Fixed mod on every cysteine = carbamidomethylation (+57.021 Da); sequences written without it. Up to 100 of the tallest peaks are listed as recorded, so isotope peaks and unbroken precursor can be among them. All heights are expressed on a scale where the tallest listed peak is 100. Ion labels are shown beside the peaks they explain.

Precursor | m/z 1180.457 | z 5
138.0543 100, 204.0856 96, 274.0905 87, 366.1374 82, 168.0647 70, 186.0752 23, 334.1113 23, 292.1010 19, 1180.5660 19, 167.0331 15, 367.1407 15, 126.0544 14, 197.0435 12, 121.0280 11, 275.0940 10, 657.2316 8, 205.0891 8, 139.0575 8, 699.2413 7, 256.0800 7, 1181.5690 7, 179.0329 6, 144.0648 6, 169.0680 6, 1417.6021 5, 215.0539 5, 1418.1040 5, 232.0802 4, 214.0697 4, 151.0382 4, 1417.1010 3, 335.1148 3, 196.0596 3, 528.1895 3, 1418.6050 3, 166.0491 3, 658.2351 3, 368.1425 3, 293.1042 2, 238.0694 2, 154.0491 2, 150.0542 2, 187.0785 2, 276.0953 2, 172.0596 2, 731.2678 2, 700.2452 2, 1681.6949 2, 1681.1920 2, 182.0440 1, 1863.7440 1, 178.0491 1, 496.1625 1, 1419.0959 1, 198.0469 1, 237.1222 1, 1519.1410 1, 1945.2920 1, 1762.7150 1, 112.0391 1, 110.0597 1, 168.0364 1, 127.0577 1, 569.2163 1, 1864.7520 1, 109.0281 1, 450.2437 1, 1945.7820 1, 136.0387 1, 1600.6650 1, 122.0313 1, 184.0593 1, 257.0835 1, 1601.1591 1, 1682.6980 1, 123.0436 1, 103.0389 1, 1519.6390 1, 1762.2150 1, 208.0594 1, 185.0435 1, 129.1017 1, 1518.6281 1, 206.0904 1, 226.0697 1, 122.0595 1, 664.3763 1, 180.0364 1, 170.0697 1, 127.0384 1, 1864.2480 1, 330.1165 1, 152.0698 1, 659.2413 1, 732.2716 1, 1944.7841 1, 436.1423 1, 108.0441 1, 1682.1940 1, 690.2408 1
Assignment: no peptide assigned

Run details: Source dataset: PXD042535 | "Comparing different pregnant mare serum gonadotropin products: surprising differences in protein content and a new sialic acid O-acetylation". The sample material stems from Equus caballus. 50 µg of each product digested by modified FASP (3K MWCO filter, DTT reduction, iodoacetamide alkylation) with trypsin or GluC for 16 h, C18 ZipTip desalting; LC-MS/MS on Q Exactive. Recorded for this sample: material: pregnant mare serum gonadotropin product; product: company A. Cleaved with trypsin. Instrument of acquisition: Q Exactive.